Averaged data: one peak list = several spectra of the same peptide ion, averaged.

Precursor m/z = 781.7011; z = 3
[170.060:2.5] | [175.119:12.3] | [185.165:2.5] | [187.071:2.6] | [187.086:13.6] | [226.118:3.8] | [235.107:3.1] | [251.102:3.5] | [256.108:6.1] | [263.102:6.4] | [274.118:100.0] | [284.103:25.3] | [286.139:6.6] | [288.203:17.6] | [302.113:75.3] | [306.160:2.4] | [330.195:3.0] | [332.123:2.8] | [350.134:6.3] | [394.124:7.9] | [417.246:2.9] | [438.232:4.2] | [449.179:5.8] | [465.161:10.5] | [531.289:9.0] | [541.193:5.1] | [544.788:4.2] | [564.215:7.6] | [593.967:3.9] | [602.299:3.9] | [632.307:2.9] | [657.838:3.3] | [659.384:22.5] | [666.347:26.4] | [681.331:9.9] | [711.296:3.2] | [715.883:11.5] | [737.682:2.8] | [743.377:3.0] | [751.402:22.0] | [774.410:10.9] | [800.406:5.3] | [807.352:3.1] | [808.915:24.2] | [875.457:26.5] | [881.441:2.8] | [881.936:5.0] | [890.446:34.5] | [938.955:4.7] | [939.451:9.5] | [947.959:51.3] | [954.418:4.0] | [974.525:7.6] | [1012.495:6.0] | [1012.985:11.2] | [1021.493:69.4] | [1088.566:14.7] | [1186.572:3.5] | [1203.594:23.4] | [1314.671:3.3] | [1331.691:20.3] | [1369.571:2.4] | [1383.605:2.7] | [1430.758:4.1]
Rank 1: DWFDYDAVKDNVTDKNELR - 0.99
Monoisotopic mass: 2342.0815 Da
Organism: Escherichia coli
Order not fixed by the main ion series: D1-W2
Fragment assignments: y1 (175.119), int DA (187.071), int FD-CO (235.107), int FD (263.102), a2 (274.118), b2-H2O (284.103), int DAV (286.139), y2 (288.203), b2 (302.113), y5++ (330.195), int YDA (350.134), int DYD (394.124), y3 (417.246), y7++ (438.232), b3 (449.179), int DYDA (465.161), y4 (531.289), int FDYD (541.193), y9++ (544.788), y10++ (602.299), y16+++ (632.307), y11-NH3++ (657.838), y5 (659.384), y11++ (666.347), y17+++ (681.331), y12++ (715.883), y13++ (751.402), y6 (774.410), y14-NH3++ (800.406), y14++ (808.915), y7 (875.457), y15-H2O++ (881.441), y15-NH3++ (881.936), y15++ (890.446), y16-H2O++ (938.955), y16-NH3++ (939.451), y16++ (947.959), y8 (974.525), y17-H2O++ (1012.495), y17-NH3++ (1012.985), y17++ (1021.493), y9 (1088.566), y10-NH3 (1186.572), y10 (1203.594), y11-NH3 (1314.671), y11 (1331.691), b11 (1369.571), y12 (1430.758)

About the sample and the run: Taxon: Escherichia coli. MS2 fragmentation method: HCD.